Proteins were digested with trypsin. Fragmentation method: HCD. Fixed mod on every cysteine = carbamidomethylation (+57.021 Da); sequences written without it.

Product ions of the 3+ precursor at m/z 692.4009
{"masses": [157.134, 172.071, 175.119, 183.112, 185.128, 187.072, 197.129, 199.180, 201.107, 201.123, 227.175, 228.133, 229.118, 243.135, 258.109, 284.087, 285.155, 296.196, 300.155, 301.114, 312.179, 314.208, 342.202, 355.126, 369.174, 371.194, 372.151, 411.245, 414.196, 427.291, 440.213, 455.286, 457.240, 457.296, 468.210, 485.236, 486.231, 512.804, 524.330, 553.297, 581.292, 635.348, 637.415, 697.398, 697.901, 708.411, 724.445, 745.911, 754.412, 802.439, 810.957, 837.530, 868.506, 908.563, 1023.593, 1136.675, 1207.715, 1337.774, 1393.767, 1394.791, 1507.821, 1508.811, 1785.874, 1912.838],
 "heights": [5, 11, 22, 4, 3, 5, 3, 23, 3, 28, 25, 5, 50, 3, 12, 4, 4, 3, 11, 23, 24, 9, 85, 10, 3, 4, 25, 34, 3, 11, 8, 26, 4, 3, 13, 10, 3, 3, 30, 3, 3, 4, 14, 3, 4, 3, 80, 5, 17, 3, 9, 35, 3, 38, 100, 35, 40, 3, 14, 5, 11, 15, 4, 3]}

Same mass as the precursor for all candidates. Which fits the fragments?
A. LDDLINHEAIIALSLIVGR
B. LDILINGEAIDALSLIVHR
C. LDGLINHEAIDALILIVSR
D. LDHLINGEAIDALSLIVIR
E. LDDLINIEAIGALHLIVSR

Answer B: LDILINGEAIDALSLIVHR. Tally of matched b and y ions: 2 for A, 19 for B, 2 for C, 2 for D and 5 for E.

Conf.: 0.99
Peak assignments:
mz,ion
157.13,internal-AI-28
172.07,internal-NG
175.12,y1
185.13,internal-AI
187.07,internal-GE
199.18,internal-IL-28
201.12,a2
227.18,internal-IL
228.13,internal-IN
229.12,b2
258.11,internal-GEA
285.16,internal-ING
300.16,internal-AID
301.11,internal-NGE
312.18,y2
314.21,a3
342.20,b3
371.19,internal-GEAI
372.15,internal-NGEA
411.25,y3
414.20,internal-INGE
427.29,a4
455.29,b4
524.33,y4
637.42,y5
697.40,y13(2+)
697.90,y13(2+) 13C
724.45,y6
754.41,y14(2+)
802.44,y15-17(2+)
810.96,y15(2+)
837.53,y7
908.56,y8
1023.59,y9
1136.68,y10
1207.72,y11
1393.77,y13
1507.82,y14
1508.81,y14 13C